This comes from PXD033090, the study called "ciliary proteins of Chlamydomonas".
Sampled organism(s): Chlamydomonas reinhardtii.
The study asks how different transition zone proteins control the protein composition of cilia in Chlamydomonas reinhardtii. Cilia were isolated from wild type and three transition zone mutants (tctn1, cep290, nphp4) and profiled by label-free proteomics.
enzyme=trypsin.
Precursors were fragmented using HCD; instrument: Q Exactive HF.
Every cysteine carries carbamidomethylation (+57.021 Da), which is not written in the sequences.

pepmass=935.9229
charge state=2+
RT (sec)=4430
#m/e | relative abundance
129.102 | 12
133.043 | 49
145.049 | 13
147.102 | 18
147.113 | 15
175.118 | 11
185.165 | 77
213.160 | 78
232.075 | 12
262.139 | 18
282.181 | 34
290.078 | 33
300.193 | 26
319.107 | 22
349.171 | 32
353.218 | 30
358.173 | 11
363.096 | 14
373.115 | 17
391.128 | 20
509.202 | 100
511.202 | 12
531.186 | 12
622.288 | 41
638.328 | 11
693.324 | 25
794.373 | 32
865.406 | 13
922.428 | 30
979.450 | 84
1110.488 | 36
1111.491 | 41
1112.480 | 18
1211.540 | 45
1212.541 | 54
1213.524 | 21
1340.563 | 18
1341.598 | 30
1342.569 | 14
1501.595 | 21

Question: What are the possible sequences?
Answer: VLSACETMGGATAICSDK
ID confidence: 0.99

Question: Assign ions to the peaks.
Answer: y4 (509.202), y10 (979.450), b2 (213.160), a2 (185.165), y12 isotope (1212.541), C(cam) immonium (133.043), y12 (1211.540), y11 isotope (1111.491), y5 (622.288), y11 (1110.488), b3-H2O (282.181), internal-CE (290.078), y3 (349.171), y7 (794.373), y9 (922.428), b4-H2O (353.218), b3 (300.193), y6 (693.324), internal-SAC (319.107), internal-CET (391.128), y2 (262.139), internal-CET-H2O (373.115), y1 (147.113), internal-CSD (363.096), y8 (865.406), internal-AC (232.075), y1-H2O (129.102)

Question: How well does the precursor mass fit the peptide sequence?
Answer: The expected m/z is 935.9208, making the error +2.2 ppm.

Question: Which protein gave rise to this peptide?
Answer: Calcium-transporting ATPase (CHLRE_16g681750v5, A0A2K3CV07), residues 393 to 410; the same sequence is also encoded elsewhere (other genes: 1).